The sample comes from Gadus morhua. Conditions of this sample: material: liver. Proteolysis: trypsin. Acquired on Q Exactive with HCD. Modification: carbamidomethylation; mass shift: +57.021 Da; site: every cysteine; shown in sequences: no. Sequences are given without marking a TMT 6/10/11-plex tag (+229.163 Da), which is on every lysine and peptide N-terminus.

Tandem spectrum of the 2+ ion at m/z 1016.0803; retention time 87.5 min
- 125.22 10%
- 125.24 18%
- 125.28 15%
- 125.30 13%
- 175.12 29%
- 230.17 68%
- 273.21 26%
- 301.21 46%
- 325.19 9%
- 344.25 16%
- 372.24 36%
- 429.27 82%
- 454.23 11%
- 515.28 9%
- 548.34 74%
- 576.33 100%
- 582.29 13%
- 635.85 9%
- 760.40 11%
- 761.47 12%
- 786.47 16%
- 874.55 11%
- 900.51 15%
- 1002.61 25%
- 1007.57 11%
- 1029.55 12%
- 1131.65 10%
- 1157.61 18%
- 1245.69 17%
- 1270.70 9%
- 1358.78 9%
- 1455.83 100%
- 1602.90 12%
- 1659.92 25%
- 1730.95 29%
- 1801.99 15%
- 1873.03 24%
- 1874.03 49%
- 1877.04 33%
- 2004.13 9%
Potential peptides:
1) AAGFPLNEQLFNLIVR (prob. 0.99)
Monoisotopic mass: 2030.1516 Da
Explained intensity: 80%
Bond coverage: 11 of 15
Order not shown by the fragments: F11-V15
Fragment ions:
175.12	y_1
230.17	tag ion
273.21	a_1
301.21	b_1
325.19	int. PLN
344.25	a_2
372.24	b_2
429.27	b_3
454.23	int. PLNE
548.34	a_4
576.33	b_4
582.29	int. PLNEQ
761.47	y_6
786.47	b_6
874.55	y_7
900.51	b_7
1002.61	y_8
1007.57	p-17^2
1029.55	b_8
1131.65	y_9
1157.61	b_9
1245.69	y_10
1270.70	b_10
1358.78	y_11
1455.83	y_12
1602.90	y_13
1659.92	y_14
1730.95	y_15